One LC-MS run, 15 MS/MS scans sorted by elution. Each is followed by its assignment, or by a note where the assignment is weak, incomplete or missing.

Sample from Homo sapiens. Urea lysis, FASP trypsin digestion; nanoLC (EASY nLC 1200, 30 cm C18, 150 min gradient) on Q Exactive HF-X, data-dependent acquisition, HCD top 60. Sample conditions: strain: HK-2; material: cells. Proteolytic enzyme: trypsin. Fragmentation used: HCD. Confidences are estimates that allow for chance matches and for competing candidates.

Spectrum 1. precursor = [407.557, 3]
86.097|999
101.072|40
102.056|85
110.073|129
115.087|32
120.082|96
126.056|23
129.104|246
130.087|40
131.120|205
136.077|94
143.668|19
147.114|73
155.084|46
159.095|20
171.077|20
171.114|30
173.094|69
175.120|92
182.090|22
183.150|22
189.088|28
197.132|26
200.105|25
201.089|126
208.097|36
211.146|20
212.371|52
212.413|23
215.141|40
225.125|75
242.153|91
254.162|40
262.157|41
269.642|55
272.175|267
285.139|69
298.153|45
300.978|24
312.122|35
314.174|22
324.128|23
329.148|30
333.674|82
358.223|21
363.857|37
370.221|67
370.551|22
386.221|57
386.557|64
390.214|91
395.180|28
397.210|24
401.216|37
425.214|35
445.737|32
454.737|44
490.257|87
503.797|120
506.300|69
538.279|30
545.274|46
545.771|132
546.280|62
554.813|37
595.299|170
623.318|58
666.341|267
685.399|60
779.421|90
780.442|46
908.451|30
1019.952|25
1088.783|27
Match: LQAEIAGHEPR (99%)
Chemical formula: C52H85N17O17
Bond coverage: 9 of 10
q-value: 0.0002
Specificity: one end was not made by the enzyme
Fragment annotation: [(175.12, "y_1"), (272.18, "y_2"), (401.22, "y_3"), (538.28, "y_4"), (269.64, "y_4²⁺"), (595.30, "y_5"), (298.15, "y_5²⁺"), (666.34, "y_6"), (333.67, "y_6²⁺"), (779.42, "y_7"), (390.21, "y_7²⁺"), (908.45, "y_8"), (454.74, "y_8²⁺"), (490.26, "y_9²⁺"), (242.15, "b_2"), (254.16, "y_2-H2O"), (445.74, "y_8-H2O²⁺"), (545.27, "y_10-H2O²⁺"), (545.77, "y_10-NH3²⁺"), (225.13, "b_2-NH3"), (425.21, "b_4-NH3"), (173.09, "internal-AE-CO"), (200.11, "internal-QA"), (201.09, "internal-AE"), (314.17, "internal-AEI"), (329.15, "internal-QAE"), (86.10, "imm(L/I)"), (101.07, "imm(Q)"), (102.06, "imm(E)"), (110.07, "imm(H)")]

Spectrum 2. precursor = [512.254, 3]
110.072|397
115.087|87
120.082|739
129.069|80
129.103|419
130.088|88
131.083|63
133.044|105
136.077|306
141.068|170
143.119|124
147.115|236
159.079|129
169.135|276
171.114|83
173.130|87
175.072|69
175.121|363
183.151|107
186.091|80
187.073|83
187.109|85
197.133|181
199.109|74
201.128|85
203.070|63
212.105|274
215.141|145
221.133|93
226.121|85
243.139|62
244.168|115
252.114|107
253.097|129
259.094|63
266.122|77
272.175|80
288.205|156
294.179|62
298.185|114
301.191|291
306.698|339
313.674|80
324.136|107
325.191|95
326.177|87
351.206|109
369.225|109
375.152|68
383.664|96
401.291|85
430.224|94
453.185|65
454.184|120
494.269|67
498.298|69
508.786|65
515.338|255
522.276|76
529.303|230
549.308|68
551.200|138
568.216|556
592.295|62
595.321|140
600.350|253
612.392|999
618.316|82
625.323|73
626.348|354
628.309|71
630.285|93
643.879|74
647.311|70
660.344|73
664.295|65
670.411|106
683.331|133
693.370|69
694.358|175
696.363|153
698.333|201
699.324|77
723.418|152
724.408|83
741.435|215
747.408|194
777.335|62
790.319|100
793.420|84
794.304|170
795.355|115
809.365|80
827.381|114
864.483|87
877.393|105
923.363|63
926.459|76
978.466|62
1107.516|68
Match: DSNHNPEEPNIIR (99%)
Chemical formula: C63H99N21O24
Bond coverage: 8 of 12
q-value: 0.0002
Specificity: one end was not made by the enzyme
Fragment annotation: [(175.12, "y_1"), (288.21, "y_2"), (401.29, "y_3"), (515.34, "y_4"), (612.39, "y_5"), (306.70, "y_5²⁺"), (741.44, "y_6"), (203.07, "b_2"), (568.22, "b_5"), (794.30, "b_7"), (923.36, "b_8"), (498.30, "y_4-NH3"), (298.19, "y_5-NH3²⁺"), (723.42, "y_6-H2O"), (724.41, "y_6-NH3"), (551.20, "b_5-NH3"), (324.14, "b_6-H2O²⁺"), (453.19, "b_8-H2O²⁺"), (175.07, "a_2"), (325.19, "internal-PNI"), (110.07, "imm(H)")]

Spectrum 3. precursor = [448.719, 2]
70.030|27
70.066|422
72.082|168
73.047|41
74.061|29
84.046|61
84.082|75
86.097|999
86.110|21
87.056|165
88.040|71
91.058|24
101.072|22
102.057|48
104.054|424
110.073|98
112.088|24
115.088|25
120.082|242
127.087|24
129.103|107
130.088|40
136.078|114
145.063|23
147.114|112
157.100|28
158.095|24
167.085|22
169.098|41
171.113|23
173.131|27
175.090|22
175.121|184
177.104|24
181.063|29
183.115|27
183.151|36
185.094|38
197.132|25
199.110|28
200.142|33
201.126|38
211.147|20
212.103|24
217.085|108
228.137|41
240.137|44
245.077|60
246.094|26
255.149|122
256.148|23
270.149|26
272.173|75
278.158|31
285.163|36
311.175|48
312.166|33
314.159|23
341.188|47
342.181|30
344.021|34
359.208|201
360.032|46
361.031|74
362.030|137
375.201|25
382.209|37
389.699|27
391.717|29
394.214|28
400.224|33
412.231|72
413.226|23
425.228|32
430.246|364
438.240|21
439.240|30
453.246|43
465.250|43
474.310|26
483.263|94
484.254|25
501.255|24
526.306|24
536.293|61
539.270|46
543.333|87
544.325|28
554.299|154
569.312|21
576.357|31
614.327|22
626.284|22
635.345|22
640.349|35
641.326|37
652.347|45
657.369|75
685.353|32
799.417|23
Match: DEINFMK (55%)
Fragment annotation: [(147.11, "y_1"), (278.16, "y_2"), (425.23, "y_3"), (539.27, "y_4"), (652.35, "y_5"), (245.08, "b_2"), (129.10, "y_1-H2O"), (130.09, "y_1-NH3"), (88.04, "a_1"), (217.09, "a_2"), (84.05, "imm(E-H2O)"), (84.08, "imm(K-NH3)"), (86.10, "imm(L/I)"), (87.06, "imm(N)"), (102.06, "imm(E)"), (104.05, "imm(M)"), (120.08, "imm(F)")]

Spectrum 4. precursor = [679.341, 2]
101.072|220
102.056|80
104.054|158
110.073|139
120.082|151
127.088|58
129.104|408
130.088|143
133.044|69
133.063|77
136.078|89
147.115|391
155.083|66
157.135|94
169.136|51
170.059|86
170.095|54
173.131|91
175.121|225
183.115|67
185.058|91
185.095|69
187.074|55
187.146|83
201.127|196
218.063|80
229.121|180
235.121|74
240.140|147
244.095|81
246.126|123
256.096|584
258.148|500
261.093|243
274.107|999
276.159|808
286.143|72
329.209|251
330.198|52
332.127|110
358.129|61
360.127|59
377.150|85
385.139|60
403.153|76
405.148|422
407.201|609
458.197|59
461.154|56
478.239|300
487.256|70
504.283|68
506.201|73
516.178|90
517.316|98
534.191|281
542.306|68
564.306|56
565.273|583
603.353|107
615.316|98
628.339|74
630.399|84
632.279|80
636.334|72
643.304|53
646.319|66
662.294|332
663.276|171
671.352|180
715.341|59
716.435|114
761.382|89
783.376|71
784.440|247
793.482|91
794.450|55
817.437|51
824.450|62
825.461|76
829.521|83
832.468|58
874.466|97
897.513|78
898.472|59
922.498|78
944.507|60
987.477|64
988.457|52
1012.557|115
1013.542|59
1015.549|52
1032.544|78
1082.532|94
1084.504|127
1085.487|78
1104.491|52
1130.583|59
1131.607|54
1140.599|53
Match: GC[Carbamidomethyl]QDILENVPGR (85%)
Chemical formula: C55H92N18O20S
Bond coverage: 7 of 11
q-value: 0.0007
Specificity: one end was not made by the enzyme
Fragment annotation: [(175.12, "y_1"), (542.31, "y_5"), (671.35, "y_6"), (784.44, "y_7"), (897.51, "y_8"), (1012.56, "y_9"), (1140.60, "y_10"), (218.06, "b_2"), (461.15, "b_4"), (101.07, "imm(Q)"), (102.06, "imm(E)"), (133.04, "imm(C(cam))")]

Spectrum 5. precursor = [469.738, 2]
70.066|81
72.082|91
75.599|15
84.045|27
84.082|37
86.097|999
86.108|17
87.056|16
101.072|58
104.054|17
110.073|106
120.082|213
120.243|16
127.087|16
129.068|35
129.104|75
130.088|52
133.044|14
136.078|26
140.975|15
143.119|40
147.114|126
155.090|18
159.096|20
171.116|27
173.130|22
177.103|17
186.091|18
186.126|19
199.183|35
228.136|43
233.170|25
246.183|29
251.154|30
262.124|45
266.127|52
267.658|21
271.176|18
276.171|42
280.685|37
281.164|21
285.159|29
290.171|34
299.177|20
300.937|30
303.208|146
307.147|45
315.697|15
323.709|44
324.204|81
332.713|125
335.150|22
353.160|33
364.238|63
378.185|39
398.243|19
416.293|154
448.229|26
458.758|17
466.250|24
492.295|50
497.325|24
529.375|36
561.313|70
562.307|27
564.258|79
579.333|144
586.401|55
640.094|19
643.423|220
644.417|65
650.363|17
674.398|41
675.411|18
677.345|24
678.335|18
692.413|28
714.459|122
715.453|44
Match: GGFIWAC[Carbamidomethyl]K (70%)
Fragment annotation: [(147.11, "y_1"), (307.15, "y_2"), (378.19, "y_3"), (564.26, "y_4"), (677.35, "y_5"), (262.12, "b_3"), (129.10, "y_1-H2O"), (130.09, "y_1-NH3"), (87.06, "a_2"), (84.08, "imm(K-NH3)"), (86.10, "imm(L/I)"), (120.08, "imm(F)"), (133.04, "imm(C(cam))"), (159.10, "imm(W)")]

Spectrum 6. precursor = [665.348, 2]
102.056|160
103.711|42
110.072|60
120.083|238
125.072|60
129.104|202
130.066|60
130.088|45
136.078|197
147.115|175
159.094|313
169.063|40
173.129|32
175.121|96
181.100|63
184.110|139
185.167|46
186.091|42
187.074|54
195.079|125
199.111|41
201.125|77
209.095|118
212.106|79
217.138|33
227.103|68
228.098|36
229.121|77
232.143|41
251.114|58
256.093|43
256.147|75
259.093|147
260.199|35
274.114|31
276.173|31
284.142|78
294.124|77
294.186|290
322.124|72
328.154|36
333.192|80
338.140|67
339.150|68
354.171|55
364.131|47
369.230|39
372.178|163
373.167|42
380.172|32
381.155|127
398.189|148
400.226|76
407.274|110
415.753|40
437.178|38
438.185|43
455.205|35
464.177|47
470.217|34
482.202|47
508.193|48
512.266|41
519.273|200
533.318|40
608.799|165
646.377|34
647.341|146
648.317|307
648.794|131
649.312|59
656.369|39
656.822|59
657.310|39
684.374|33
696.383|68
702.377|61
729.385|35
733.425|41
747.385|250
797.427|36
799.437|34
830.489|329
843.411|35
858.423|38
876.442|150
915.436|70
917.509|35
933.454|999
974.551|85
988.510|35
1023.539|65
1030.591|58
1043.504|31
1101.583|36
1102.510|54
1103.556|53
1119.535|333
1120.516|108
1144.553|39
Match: EPEGSPSLC[Carbamidomethyl]LLK (90%)
Chemical formula: C57H96N14O20S
Bond coverage: 8 of 11
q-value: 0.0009
Specificity: one end was not made by the enzyme
Fragment annotation: [(147.12, "y_1"), (260.20, "y_2"), (533.32, "y_4"), (733.43, "y_6"), (830.49, "y_7"), (415.75, "y_7²⁺"), (917.51, "y_8"), (974.55, "y_9"), (1103.56, "y_10"), (227.10, "b_2"), (129.10, "y_1-H2O"), (130.09, "y_1-NH3"), (209.10, "b_2-H2O"), (338.14, "b_3-H2O"), (102.06, "a_1"), (199.11, "a_2"), (328.15, "a_3"), (656.82, "p-NH3²⁺")]

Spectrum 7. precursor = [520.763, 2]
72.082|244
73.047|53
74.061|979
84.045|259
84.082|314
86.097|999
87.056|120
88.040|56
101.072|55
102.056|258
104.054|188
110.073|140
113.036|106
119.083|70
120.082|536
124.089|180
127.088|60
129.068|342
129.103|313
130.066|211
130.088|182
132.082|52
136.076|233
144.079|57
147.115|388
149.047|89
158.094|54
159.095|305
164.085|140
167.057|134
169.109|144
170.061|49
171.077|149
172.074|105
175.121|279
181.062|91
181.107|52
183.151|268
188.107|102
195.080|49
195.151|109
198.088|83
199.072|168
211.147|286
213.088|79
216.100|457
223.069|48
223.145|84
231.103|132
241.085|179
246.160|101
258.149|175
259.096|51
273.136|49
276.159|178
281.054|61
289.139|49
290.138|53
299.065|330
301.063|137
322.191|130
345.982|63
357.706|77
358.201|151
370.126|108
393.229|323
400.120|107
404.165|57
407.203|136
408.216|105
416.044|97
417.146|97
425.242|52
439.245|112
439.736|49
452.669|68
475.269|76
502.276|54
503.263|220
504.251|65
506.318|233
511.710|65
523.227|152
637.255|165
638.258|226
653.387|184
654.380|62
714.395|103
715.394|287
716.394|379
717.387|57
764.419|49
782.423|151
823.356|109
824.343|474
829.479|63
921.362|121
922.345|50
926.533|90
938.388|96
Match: EEEFLAFR (95%)
Chemical formula: C48H69N11O15
Bond coverage: 6 of 7
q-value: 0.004
Specificity: one end was not made by the enzyme
Fragment annotation: [(175.12, "y_1"), (322.19, "y_2"), (393.23, "y_3"), (506.32, "y_4"), (653.39, "y_5"), (782.42, "y_6"), (259.10, "b_2"), (158.09, "y_1-NH3"), (764.42, "y_6-H2O"), (241.09, "b_2-H2O"), (370.13, "b_3-H2O"), (102.06, "a_1"), (231.10, "a_2"), (84.05, "imm(E-H2O)"), (86.10, "imm(L/I)"), (120.08, "imm(F)")]

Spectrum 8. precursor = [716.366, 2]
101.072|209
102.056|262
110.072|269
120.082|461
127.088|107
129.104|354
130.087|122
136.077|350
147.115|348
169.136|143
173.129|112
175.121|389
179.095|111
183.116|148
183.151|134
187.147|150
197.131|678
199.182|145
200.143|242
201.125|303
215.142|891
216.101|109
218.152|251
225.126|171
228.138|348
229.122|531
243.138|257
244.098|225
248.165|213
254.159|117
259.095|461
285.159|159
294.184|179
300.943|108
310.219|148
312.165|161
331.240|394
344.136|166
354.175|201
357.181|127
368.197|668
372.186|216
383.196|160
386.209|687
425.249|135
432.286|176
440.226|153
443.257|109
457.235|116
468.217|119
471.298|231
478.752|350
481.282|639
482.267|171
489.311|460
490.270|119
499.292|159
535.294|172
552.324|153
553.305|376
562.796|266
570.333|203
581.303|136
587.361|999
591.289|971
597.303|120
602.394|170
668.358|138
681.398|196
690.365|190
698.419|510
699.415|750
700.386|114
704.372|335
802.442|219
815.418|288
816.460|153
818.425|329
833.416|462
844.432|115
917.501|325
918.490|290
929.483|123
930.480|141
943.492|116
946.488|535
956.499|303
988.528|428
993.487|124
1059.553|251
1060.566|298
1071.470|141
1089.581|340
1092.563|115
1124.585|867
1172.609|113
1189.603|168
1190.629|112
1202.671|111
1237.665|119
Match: EIENIELPMDTK (99%)
Chemical formula: C61H102N14O23S
Bond coverage: 8 of 11
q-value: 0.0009
Specificity: one end was not made by the enzyme
Fragment annotation: [(147.12, "y_1"), (248.17, "y_2"), (591.29, "y_5"), (704.37, "y_6"), (833.42, "y_7"), (946.49, "y_8"), (1060.57, "y_9"), (1189.60, "y_10"), (243.14, "b_2"), (372.19, "b_3"), (129.10, "y_1-H2O"), (130.09, "y_1-NH3"), (815.42, "y_7-H2O"), (929.48, "y_8-NH3"), (225.13, "b_2-H2O"), (354.18, "b_3-H2O"), (468.22, "b_4-H2O"), (581.30, "b_5-H2O"), (102.06, "a_1"), (215.14, "a_2"), (930.48, "y_8-NH3 M+1")]

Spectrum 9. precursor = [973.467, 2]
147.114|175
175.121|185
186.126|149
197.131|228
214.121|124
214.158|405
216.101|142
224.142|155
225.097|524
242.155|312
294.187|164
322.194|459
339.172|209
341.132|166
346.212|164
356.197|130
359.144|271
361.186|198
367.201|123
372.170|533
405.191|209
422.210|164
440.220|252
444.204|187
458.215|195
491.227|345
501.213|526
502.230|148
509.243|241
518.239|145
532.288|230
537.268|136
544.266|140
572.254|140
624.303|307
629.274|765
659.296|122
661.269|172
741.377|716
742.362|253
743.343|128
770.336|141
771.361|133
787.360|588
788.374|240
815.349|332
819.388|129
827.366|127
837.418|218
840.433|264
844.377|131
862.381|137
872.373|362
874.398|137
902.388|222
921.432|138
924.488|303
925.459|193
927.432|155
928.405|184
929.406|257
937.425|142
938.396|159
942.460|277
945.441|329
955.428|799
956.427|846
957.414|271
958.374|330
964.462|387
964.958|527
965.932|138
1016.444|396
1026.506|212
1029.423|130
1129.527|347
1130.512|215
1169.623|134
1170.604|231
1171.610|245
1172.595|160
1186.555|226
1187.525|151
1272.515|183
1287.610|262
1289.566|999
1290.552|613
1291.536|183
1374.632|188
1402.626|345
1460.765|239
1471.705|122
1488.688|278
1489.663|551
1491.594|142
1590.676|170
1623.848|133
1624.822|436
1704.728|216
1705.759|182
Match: PTC[Carbamidomethyl]VNSTFDSPAHWAQK (50%)
Fragment annotation: [(147.11, "y_1"), (346.21, "y_3"), (532.29, "y_4"), (1186.56, "y_10"), (1287.61, "y_11"), (1374.63, "y_12"), (1488.69, "y_13"), (874.40, "y_15²⁺"), (359.14, "b_3"), (458.22, "b_4"), (572.25, "b_5"), (341.13, "b_3-H2O"), (827.37, "b_15-H2O²⁺")]

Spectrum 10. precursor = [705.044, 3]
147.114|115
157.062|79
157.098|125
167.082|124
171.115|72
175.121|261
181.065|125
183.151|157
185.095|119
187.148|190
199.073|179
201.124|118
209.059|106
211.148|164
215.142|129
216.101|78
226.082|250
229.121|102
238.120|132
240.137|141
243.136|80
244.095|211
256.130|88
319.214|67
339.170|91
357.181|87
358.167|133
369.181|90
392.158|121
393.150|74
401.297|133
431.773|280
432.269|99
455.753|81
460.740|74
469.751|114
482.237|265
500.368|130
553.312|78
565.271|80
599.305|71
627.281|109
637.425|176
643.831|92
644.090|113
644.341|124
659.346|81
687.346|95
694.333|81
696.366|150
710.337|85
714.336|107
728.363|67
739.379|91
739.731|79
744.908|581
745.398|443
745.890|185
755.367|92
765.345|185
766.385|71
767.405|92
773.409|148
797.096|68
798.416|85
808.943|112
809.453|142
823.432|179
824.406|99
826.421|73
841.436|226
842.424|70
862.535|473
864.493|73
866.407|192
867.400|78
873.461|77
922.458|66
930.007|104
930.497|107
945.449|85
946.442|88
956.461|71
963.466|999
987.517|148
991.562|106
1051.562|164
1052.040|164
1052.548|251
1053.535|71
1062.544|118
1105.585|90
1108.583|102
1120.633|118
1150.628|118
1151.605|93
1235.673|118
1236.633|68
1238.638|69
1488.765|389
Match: FGK[Carbamyl]HGGTIPIVPTAEFQDR (35%)
Fragment annotation: [(175.12, "y_1"), (565.27, "y_4"), (694.33, "y_5"), (765.35, "y_6"), (866.41, "y_7"), (963.47, "y_8"), (482.24, "y_8²⁺"), (1062.54, "y_9"), (728.36, "b_7"), (841.44, "b_8"), (469.75, "b_9²⁺"), (1051.56, "b_10"), (1150.63, "b_11"), (945.45, "y_8-H2O"), (946.44, "y_8-NH3"), (710.34, "b_7-H2O"), (823.43, "b_8-H2O"), (824.41, "b_8-NH3"), (460.74, "b_9-H2O²⁺"), (766.39, "b_15-NH3²⁺"), (216.10, "internal-GGT")]

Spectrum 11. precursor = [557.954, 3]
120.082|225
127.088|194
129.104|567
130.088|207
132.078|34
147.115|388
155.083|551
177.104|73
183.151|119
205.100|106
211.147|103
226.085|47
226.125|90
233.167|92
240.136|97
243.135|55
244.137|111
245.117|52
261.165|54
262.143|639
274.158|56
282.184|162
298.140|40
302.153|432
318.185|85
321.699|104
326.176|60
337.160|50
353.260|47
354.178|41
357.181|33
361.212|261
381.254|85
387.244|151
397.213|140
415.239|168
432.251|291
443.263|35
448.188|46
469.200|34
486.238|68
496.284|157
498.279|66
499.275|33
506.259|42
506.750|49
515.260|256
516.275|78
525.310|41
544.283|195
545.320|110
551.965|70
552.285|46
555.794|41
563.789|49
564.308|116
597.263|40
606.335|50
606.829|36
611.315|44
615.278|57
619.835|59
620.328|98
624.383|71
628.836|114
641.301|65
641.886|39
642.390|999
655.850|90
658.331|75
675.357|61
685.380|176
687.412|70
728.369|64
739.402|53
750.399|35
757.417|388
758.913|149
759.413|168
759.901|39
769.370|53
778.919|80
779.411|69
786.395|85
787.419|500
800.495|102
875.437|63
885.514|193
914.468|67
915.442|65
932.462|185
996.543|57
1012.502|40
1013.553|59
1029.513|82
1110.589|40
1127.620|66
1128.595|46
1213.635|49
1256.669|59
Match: NELMAVRSKYSEDK as its M+2 isotope (50%)
Fragment annotation: [(147.12, "y_1"), (262.14, "y_2"), (357.18, "b_3"), (658.33, "b_6"), (129.10, "y_1-H2O"), (130.09, "y_1-NH3"), (245.12, "y_2-NH3"), (226.09, "b_2-H2O"), (641.30, "b_6-NH3")]

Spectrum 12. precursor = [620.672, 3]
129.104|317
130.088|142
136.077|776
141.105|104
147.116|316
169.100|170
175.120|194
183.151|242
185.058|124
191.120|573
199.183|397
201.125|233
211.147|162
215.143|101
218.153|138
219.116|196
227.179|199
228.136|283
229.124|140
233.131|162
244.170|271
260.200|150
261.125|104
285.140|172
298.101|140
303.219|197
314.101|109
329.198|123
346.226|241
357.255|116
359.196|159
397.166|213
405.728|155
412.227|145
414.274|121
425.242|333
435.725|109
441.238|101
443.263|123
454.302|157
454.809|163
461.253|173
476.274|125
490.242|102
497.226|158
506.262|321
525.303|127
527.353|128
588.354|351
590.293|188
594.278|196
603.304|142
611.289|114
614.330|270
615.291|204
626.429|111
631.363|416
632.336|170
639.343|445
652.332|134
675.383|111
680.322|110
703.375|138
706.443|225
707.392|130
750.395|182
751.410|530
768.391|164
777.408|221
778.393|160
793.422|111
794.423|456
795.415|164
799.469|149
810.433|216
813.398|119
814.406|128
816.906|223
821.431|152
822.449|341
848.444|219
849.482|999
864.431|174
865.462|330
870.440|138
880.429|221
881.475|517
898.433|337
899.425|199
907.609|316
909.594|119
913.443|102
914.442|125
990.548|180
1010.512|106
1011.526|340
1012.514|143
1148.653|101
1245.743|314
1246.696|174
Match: AFVC[Carbamidomethyl]HPSVLPIYSELK (99%)
Chemical formula: C87H134N20O23S
Bond coverage: 9 of 15
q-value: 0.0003
Specificity: one end was not made by the enzyme
Fragment annotation: [(147.12, "y_1"), (260.20, "y_2"), (476.27, "y_4"), (639.34, "y_5"), (849.48, "y_7"), (425.24, "y_7²⁺"), (1148.65, "y_10"), (1245.74, "y_11"), (821.43, "y_14²⁺"), (219.12, "b_2"), (898.43, "b_8"), (1011.53, "b_9"), (506.26, "b_9²⁺"), (129.10, "y_1-H2O"), (130.09, "y_1-NH3"), (880.43, "b_8-H2O"), (848.44, "b_15-H2O²⁺"), (191.12, "a_2"), (870.44, "a_8"), (703.38, "internal-PIYSEL"), (136.08, "imm(Y)")]

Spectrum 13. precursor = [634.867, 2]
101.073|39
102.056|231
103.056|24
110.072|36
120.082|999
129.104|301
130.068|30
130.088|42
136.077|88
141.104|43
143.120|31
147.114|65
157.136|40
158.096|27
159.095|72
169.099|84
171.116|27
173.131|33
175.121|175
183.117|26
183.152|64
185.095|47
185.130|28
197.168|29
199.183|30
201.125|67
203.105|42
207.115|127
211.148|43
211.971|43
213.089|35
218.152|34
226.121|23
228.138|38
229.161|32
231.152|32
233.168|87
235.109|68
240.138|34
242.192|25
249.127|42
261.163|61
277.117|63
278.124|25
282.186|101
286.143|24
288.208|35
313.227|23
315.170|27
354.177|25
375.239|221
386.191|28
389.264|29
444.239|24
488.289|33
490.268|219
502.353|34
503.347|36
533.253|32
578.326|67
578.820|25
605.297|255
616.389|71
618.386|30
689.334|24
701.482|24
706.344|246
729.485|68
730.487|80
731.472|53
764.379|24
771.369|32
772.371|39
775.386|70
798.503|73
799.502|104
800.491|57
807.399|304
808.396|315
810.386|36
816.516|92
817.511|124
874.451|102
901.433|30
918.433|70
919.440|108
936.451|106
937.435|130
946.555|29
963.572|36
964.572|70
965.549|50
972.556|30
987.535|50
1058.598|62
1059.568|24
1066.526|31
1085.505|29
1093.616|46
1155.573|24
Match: LPAIVELAEDAK (90%)
Chemical formula: C57H97N13O19
Bond coverage: 8 of 11
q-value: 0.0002
Specificity: one end was not made by the enzyme
Fragment annotation: [(147.11, "y_1"), (218.15, "y_2"), (533.25, "y_5"), (775.39, "y_7"), (874.45, "y_8"), (987.54, "y_9"), (1058.60, "y_10"), (578.33, "y_11²⁺"), (211.15, "b_2"), (282.19, "b_3"), (129.10, "y_1-H2O"), (130.09, "y_1-NH3"), (201.13, "y_2-NH3"), (315.17, "y_3-H2O"), (183.15, "a_2"), (102.06, "imm(E)")]

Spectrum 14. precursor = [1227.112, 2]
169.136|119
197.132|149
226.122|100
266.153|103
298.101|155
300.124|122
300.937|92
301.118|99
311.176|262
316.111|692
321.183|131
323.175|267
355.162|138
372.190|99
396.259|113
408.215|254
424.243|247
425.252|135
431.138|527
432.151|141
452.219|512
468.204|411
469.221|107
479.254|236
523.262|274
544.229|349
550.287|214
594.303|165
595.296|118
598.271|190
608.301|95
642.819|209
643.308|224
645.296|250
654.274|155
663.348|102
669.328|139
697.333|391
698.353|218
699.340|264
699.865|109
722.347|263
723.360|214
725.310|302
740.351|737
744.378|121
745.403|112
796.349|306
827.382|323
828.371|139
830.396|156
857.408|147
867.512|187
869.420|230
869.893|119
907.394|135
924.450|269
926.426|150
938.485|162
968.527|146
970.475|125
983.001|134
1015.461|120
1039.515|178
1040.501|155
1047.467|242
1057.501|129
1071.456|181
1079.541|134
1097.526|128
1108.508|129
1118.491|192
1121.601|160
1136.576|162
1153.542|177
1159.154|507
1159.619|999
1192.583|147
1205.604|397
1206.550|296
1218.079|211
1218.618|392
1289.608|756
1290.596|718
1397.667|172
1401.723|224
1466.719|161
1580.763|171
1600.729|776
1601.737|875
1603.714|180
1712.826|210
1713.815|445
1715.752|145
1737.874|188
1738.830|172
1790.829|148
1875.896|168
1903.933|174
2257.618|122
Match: C[Pyro-carbamidomethyl]PARPPPSGSQGLLEEMLAASSSK (35%)
Fragment annotation: [(321.18, "y_3"), (408.22, "y_4"), (479.25, "y_5"), (550.29, "y_6"), (468.20, "b_4"), (1118.49, "b_11"), (1401.72, "b_14"), (830.40, "b_16²⁺"), (1790.83, "b_17"), (1903.93, "b_18"), (723.36, "y_14-H2O²⁺"), (645.30, "b_6-NH3"), (828.37, "b_8-H2O"), (1218.08, "p-H2O²⁺")]

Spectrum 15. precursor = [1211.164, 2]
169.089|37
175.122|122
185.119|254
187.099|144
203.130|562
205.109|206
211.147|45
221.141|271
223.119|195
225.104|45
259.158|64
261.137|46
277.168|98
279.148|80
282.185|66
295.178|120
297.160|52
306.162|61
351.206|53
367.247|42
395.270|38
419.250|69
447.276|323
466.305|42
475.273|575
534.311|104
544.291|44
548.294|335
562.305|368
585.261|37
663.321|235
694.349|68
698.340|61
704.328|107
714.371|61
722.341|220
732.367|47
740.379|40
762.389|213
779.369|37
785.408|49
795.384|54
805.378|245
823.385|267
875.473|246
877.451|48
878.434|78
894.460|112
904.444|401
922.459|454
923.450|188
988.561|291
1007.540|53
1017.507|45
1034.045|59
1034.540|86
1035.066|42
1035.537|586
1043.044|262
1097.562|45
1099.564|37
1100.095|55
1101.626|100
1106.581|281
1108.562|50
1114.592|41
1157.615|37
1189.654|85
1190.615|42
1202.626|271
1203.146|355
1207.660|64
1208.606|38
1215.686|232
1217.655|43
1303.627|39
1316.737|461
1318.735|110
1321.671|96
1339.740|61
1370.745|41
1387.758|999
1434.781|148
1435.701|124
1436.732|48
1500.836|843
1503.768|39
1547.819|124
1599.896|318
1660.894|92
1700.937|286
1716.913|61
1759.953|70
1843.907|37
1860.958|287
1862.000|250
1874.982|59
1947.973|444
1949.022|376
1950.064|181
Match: QLLHS[Dehydrated]C[Carbamidomethyl]TVIATNILLVDEIMR (70%); else QLLHSC[Carbamidomethyl]T[Dehydrated]VIATNILLVDEIMR (15%)
Same sequence; the site is what is uncertain.
Fragment annotation, assuming the first: [(175.12, "y_1"), (306.16, "y_2"), (419.25, "y_3"), (548.29, "y_4"), (663.32, "y_5"), (762.39, "y_6"), (875.47, "y_7"), (988.56, "y_8"), (1101.63, "y_9"), (1215.69, "y_10"), (1316.74, "y_11"), (1387.76, "y_12"), (1500.84, "y_13"), (1599.90, "y_14"), (1700.94, "y_15"), (1860.96, "y_16"), (1034.05, "y_18²⁺"), (1034.54, "b_9"), (1370.75, "y_12-NH3"), (475.27, "b_4-NH3"), (544.29, "b_5-NH3"), (704.33, "b_6-NH3"), (805.38, "b_7-NH3"), (904.44, "b_8-NH3"), (1017.51, "b_9-NH3"), (1303.63, "b_12-NH3"), (1202.63, "p-NH3²⁺")]